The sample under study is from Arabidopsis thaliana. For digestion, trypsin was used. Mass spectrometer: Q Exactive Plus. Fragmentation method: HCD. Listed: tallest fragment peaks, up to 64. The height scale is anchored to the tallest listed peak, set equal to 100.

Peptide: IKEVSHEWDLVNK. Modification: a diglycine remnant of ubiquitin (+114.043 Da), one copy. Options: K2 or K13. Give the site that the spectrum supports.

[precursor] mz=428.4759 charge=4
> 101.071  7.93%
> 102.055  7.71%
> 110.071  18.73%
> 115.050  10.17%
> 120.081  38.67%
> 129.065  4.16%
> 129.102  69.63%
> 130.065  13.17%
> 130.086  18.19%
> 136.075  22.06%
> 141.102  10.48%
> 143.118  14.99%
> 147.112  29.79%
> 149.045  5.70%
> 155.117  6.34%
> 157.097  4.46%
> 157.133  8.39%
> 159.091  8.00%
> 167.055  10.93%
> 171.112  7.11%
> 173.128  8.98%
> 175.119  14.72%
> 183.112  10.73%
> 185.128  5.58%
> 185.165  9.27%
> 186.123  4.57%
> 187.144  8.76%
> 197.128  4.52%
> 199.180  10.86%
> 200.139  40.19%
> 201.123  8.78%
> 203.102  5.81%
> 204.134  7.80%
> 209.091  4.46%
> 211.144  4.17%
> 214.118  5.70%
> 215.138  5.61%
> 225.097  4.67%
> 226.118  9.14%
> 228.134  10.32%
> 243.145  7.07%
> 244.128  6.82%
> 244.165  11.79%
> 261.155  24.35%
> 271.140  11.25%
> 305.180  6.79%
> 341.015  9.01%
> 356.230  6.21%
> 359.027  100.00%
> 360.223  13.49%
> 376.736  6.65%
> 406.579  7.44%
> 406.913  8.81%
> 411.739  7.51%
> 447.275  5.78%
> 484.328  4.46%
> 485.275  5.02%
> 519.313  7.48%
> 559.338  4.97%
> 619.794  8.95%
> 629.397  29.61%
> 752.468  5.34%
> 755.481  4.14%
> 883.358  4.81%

Placement on K2 fits y(1) at 147.112, y(3) at 360.223 and b(9)++ at 619.794; placement on K13 does not. Site = K2; peptide = IK[GG]EVSHEWDLVNK.

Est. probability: 99%
Annotated peaks: imm. E 102.055, imm. H 110.071, y(1)-H2O 129.102, y(1)-NH3 130.086, y(1) 147.112, imm. W 159.091, y(2)-H2O 243.145, y(2)-NH3 244.128, y(2) 261.155, b(2) 356.230, y(3) 360.223, b(3) 485.275, b(9)++ 619.794